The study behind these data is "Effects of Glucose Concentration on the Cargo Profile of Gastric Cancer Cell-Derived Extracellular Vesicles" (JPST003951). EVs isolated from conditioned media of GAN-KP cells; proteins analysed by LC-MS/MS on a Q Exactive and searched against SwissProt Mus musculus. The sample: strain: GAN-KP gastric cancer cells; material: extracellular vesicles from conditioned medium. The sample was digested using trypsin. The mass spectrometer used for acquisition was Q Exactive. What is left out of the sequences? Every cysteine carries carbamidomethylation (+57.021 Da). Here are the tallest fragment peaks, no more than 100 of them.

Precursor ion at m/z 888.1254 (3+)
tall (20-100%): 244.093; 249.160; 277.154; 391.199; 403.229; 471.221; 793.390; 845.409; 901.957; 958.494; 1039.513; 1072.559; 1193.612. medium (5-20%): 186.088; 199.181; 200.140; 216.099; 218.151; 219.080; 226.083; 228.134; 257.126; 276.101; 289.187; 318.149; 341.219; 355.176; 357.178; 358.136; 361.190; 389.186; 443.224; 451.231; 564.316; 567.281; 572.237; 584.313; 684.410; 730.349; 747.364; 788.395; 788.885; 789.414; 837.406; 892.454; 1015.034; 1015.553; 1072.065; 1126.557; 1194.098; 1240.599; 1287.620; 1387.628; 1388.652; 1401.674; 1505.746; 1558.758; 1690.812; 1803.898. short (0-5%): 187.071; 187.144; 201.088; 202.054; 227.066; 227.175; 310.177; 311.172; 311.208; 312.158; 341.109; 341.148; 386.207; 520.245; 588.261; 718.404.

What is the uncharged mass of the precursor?
In daltons, 2661.354, from (m/z − 1.00728) × 3.

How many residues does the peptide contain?
Number of residues: 23.

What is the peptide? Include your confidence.
YINENLIINTDELGRDCLINAAK (confidence 0.99)

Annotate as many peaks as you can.
y2 = 218.15 | y3 = 289.19 | y4 = 403.23 | y7 = 789.41 | y14^2 = 788.40 | y15^2 = 845.41 | y16^2 = 901.96 | y17^2 = 958.49 | y18^2 = 1015.03 | y19^2 = 1072.07 | y21^2 = 1193.61 | b2 = 277.15 | b3 = 391.20 | b4 = 520.25 | b6 = 747.36 | y2-H2O = 200.14 | y4-NH3 = 386.21 | y14-NH3 = 1558.76 | b6-NH3 = 730.35 | a2 = 249.16 | int. NA = 186.09 | int. LI-CO = 199.18 | int. NT = 216.10 | int. NE-H2O = 226.08 | int. LI = 227.18 | int. IN = 228.13 | int. NE = 244.09 | int. NAA = 257.13 | int. NLI = 341.22 | int. INE = 357.18 | int. NEN = 358.14 | int. INEN = 471.22 | y19^2 M+1 = 1072.56

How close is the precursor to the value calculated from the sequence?
m/z calculated: 888.1217. Resulting error: +4.2 ppm.